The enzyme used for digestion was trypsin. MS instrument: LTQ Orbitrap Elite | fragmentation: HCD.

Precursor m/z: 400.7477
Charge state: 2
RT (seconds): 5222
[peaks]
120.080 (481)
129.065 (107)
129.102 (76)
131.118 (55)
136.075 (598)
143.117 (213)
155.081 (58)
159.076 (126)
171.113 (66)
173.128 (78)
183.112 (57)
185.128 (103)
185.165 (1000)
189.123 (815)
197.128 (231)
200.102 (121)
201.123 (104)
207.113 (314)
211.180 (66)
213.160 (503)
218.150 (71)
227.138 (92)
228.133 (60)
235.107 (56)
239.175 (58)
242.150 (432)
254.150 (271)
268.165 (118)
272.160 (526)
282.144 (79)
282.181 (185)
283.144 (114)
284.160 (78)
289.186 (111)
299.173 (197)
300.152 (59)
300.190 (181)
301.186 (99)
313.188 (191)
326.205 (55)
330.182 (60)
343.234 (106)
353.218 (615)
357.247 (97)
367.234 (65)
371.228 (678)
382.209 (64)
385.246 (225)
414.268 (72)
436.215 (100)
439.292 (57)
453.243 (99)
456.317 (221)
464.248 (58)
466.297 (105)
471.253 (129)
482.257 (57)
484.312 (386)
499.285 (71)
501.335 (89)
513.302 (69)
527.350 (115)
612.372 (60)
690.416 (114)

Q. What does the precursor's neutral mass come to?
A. 799.481 Da, the result of (m/z minus 1.00728) times 2.

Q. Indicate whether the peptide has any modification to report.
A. Modifications to report: none.

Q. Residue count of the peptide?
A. Length: 8 residues.

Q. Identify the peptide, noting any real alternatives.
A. VLSALQAV (very likely, 95%)

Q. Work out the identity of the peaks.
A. 189.123 [y2]; 213.160 [b2]; 300.190 [b3]; 371.228 [b4]; 484.312 [b5]; 612.372 [b6]; 171.113 [y2-H2O]; 299.173 [y3-H2O]; 300.152 [y3-NH3]; 282.181 [b3-H2O]; 353.218 [b4-H2O]; 466.297 [b5-H2O]; 185.165 [a2]; 343.234 [a4]; 456.317 [a5]; 254.150 [int. LSA-H2O]; 272.160 [int. LSA]; 313.188 [int. ALQ]; 385.246 [int. LSAL]

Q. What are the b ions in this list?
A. b2, b3, b4, b5 and b6.